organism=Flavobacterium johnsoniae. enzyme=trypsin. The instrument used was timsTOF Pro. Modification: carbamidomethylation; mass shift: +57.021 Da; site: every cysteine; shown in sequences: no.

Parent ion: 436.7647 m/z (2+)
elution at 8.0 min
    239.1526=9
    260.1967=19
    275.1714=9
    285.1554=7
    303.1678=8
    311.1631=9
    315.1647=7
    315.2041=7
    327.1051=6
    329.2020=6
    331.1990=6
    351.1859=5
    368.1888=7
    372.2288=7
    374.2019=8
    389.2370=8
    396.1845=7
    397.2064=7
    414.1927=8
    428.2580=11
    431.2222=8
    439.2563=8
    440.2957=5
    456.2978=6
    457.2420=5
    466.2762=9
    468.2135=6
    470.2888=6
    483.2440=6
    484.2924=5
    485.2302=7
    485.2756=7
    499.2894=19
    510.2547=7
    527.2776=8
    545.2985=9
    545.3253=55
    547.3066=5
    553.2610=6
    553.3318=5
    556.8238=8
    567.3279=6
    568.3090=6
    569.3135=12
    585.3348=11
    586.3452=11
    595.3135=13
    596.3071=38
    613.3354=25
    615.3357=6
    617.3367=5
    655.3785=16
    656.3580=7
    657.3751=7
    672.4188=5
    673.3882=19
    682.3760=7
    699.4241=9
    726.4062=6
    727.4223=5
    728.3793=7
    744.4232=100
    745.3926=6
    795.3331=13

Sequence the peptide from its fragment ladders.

Precursor (2+) at m/z 436.7647: neutral mass 871.515 Da.

y series (read from the C-terminus; start 19.018, water plus a proton):
y2 260.1967: +241.1789 = a gap consistent with K + L/I
y3 389.2370: +129.0403 = E
y ion 545.3253: +156.0883 = a gap consistent with R, or G + V
y ion 673.3882: +128.0629 = Q
y ion 744.4232: +71.0350 = A
Whole peptide (MH+) minus the last y ion: 128.10 = K

The b series is read from the N-terminus and starts from a proton (1.007):
b ion 484.2924: +483.2851 = unidentified residues
b ion 613.3354: +129.0430 = E
b ion 726.4062: +113.0708 = L/I
Between the last b ion and the whole peptide (MH+ - H2O): 128.11 = K

These steps get as far as KAQ(156.0883 Da)ELK, leaving the gaps open. Each L may be isoleucine.

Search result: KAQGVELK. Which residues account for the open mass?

The gap of 156.0883 is GV, calculated 156.090.
The peptide's calculated mass is 871.513 Da.

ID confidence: very high, 99%
What each peak is: {"y2": 260.1967, "int QGV": 285.1554, "b4-NH3": 368.1888, "y3": 389.2370, "precursor-NH3 2+": 428.2580, "b5-H2O": 466.2762, "y4-H2O": 470.2888, "b5": 484.2924, "y5": 545.3253, "a6": 585.3348, "b6-H2O": 595.3135, "b6-NH3": 596.3071, "b6": 613.3354, "y6-H2O": 655.3785, "y6-NH3": 656.3580, "y6": 673.3882, "b7": 726.4062, "y7": 744.4232}